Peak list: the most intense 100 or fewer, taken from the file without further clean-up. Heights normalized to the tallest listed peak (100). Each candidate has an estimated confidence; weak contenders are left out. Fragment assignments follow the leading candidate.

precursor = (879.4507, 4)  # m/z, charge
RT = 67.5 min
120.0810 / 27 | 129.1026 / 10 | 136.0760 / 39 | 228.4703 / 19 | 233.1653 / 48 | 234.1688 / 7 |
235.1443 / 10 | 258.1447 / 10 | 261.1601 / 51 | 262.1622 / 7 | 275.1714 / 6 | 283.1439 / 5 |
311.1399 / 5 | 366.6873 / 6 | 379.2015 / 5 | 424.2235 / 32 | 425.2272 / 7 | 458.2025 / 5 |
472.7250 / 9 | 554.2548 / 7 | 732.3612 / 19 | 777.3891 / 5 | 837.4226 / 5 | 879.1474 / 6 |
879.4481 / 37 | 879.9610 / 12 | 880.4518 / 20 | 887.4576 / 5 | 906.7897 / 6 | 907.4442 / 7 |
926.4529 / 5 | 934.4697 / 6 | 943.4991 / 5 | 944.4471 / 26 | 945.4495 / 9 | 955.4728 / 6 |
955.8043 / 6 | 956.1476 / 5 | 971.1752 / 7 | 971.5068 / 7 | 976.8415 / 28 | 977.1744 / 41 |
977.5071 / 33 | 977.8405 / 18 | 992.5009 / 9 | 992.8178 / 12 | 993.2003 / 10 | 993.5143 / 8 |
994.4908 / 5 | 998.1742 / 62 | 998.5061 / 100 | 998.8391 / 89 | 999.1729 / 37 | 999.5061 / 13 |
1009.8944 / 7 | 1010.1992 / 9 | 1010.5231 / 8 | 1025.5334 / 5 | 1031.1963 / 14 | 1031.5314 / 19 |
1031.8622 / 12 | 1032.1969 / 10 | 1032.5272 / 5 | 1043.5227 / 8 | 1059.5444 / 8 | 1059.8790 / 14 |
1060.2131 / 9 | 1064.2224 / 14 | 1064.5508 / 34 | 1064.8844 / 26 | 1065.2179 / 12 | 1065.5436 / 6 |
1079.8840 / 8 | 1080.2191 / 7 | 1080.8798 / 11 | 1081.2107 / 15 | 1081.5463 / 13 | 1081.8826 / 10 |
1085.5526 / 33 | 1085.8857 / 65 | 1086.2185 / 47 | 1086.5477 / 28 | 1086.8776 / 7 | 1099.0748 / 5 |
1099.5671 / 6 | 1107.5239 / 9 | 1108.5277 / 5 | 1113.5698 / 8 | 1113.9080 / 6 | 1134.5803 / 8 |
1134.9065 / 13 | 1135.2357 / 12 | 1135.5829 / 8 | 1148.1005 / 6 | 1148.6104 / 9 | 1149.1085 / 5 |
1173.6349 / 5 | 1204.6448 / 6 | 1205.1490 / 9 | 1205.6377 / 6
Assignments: 120.0810 -> imm. F, 129.1026 -> y(1)-H2O, 136.0760 -> imm. Y, 233.1653 -> a(2), 234.1688 -> a(2) 13C, 258.1447 -> y(2)-NH3, 261.1601 -> b(2), 262.1622 -> b(2) 13C, 275.1714 -> y(2), 283.1439 -> int(FY-CO), 311.1399 -> int(FY), 366.6873 -> y(6)++, 424.2235 -> b(3), 425.2272 -> b(3) 13C, 458.2025 -> int(DGRE), 472.7250 -> y(8)++, 554.2548 -> y(9)++, 732.3612 -> y(6), 879.4481 -> precursor++++, 944.4471 -> y(8), 945.4495 -> y(8) 13C, 998.1742 -> y(25)+++, 998.5061 -> y(25)+++ 13C, 998.8391 -> y(25)+++ 13C2, 999.1729 -> y(25)+++ 13C3, 1025.5334 -> b(17)-H2O++, 1031.1963 -> y(26)+++, 1031.5314 -> y(26)+++ 13C, 1031.8622 -> y(26)+++ 13C2, 1032.1969 -> y(26)+++ 13C3, 1080.8798 -> b(27)+++, 1081.2107 -> b(27)+++ 13C, 1081.5463 -> b(27)+++ 13C2, 1081.8826 -> b(27)+++ 13C3, 1085.5526 -> y(27)+++, 1085.8857 -> y(27)+++ 13C, 1086.2185 -> y(27)+++ 13C2, 1086.5477 -> y(27)+++ 13C3, 1107.5239 -> y(9), 1108.5277 -> y(9) 13C, 1134.5803 -> y(28)+++, 1134.9065 -> y(28)+++ 13C, 1135.2357 -> y(28)+++ 13C2, 1148.1005 -> b(19)++, 1148.6104 -> b(19)++ 13C, 1149.1085 -> b(19)++ 13C2, 1204.6448 -> b(20)++, 1205.1490 -> b(20)++ 13C
Likeliest peptide: LFYVPQRPYM(+15.99)TLGTLRDQVIYPDGREDQK
Certainty: probable, 90%
PTMs: oxidation on M10 | Formula: C158H244N42O47S | Mass error: +0.6 ppm | Intensity explained: 65% | Bonds covered: 9 of 28 | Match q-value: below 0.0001 | From protein: ATP-binding cassette sub-family D member 3 (ABCD3, P28288) | Position in protein: 505-533 | Residues the ladder does not order: P5-V19, P22-D23, G24-D27, Q28-K29

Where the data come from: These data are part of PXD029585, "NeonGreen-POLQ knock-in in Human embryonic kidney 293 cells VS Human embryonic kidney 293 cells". Taxon: Homo sapiens. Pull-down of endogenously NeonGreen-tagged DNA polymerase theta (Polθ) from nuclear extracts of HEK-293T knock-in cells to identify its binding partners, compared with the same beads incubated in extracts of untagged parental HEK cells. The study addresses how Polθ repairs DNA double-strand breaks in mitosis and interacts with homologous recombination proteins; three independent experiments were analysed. Sample details: strain: HEK-293T; material: nuclear extract; extract: mNeonGreen-Trap immunoprecipitation. Protease used: trypsin. Spectra were recorded on Orbitrap Exploris 480 using HCD fragmentation.